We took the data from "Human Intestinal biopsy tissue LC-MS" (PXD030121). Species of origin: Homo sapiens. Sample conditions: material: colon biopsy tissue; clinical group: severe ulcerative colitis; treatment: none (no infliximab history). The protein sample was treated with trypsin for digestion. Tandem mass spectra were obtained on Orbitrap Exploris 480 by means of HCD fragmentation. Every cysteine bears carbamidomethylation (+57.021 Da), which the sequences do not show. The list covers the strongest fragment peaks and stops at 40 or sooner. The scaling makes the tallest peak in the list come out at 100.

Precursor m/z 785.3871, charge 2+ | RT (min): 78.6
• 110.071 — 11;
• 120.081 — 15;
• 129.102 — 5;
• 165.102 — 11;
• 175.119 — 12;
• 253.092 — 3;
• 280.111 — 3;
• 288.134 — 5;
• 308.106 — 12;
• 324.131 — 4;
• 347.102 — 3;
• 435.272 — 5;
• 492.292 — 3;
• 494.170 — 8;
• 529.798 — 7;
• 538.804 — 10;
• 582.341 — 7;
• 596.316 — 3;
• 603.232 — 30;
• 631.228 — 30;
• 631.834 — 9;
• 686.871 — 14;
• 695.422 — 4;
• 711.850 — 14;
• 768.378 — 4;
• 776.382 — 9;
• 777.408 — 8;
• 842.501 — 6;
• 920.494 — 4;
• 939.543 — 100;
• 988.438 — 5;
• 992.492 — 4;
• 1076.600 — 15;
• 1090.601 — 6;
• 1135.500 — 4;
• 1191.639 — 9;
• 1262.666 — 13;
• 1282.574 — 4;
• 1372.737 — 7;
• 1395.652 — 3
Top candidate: FCADHPFLFFIR
Estimated confidence: 0.99
Mods: only the fixed ones
Formula: C77H104N18O16S
Monoisotopic mass: 1568.7598 Da
Mass error: -0.1 ppm
Explained intensity: 80%
Backbone bonds with an ion: 10 of 11
Observed mass: 1568.760 Da
Interpreted peaks:
| m/z | ion |
|---|---|
| 175.119 | y1 |
| 435.272 | y3 |
| 582.341 | y4 |
| 695.422 | y5 |
| 939.543 | y7 |
| 1076.600 | y8 |
| 538.804 | y8(2+) |
| 1191.639 | y9 |
| 596.316 | y9(2+) |
| 1262.666 | y10 |
| 631.834 | y10(2+) |
| 711.850 | y11(2+) |
| 308.106 | b2 |
| 494.170 | b4 |
| 631.228 | b5 |
| 988.438 | b8 |
| 1135.500 | b9 |
| 1282.574 | b10 |
| 1395.652 | b11 |
| 280.111 | a2 |
| 603.232 | a5 |
| 776.382 | precursor-H2O(2+) |
| 253.092 | internal DH |
| 324.131 | internal ADH |
| 347.102 | internal CAD |
| 110.071 | Imm-H |
| 120.081 | Imm-F |